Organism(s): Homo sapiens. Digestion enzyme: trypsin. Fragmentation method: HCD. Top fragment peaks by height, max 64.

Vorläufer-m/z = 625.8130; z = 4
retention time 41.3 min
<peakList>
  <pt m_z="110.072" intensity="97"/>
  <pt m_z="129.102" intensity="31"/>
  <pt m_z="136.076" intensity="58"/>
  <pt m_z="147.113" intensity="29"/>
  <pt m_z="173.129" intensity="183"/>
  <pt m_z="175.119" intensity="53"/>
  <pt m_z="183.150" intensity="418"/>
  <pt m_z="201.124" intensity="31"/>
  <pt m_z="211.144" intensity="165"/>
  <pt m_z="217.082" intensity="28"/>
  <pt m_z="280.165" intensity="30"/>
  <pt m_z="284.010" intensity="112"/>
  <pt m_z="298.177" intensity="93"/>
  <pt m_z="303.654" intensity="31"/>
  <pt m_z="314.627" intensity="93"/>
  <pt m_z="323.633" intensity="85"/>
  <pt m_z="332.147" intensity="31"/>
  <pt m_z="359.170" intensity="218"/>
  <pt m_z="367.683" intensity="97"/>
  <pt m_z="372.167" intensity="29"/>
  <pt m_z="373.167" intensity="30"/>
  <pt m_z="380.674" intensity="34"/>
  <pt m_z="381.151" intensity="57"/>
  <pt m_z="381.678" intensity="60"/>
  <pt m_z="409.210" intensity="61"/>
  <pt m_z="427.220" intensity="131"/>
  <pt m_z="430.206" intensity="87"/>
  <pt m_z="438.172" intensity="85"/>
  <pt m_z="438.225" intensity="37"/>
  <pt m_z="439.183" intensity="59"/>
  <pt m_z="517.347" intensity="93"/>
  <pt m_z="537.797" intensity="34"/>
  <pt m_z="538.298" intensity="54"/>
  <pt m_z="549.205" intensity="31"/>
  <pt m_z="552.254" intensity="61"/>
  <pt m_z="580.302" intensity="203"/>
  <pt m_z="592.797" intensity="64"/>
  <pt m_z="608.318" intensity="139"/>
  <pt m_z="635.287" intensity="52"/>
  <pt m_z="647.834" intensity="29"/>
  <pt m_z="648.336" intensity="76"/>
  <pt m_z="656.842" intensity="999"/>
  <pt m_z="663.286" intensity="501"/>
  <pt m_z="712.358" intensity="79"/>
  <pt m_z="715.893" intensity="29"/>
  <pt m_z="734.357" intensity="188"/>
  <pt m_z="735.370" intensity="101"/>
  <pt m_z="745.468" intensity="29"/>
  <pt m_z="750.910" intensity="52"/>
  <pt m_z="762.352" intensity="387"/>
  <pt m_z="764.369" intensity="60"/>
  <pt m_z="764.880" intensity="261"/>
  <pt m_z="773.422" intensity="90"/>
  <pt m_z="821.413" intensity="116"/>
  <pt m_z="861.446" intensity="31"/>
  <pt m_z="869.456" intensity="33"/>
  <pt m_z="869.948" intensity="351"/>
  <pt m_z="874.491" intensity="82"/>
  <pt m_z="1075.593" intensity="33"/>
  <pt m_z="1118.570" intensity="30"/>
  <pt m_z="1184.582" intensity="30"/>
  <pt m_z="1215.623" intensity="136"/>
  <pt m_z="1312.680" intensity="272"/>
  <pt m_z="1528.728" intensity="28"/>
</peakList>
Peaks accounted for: {"110.072": "imm H", "129.102": "y1-18", "147.113": "y1", "173.129": "int LS-28", "183.150": "int PL-28", "201.124": "int LS", "211.144": "int PL", "217.082": "int SQ[Deamidated]", "280.165": "int PLS-18", "298.177": "int PLS", "323.633": "b7-17(2+)", "332.147": "b7(2+)", "373.167": "b8-17(2+)", "381.151": "b4", "381.678": "b8(2+)", "427.220": "int PLSQ[Deamidated]", "430.206": "b9(2+)", "438.172": "b5", "438.225": "y11(3+)", "439.183": "int PPED", "517.347": "y4", "580.302": "y15(3+)", "608.318": "y10(2+)", "635.287": "a7", "647.834": "y11-18(2+)", "648.336": "y11-17(2+)", "656.842": "y11(2+)", "663.286": "b7", "712.358": "y12-18(2+)", "734.357": "a8", "745.468": "y6", "762.352": "b8", "764.880": "y13(2+)", "821.413": "y14(2+)", "861.446": "y15-17(2+)", "869.948": "y15(2+)", "874.491": "y7", "1118.570": "y9", "1184.582": "y21-18(2+)", "1215.623": "y10", "1312.680": "y11", "1528.728": "y13"}
Top candidate: GGEHGPQVPLSQ[Deamidated]PPEDELDRLTK (near certain)
Modifications: deamidation on Q12; Share of listed intensity explained: 80%; Protein match: Thyroid receptor-interacting protein 6 (TRIP6, Q15654); Protein positions: 239-261; Stretches of unproven order: G1-H4, P6-Q7, S11-Q12, E15-D16, L18-D19, R20-T22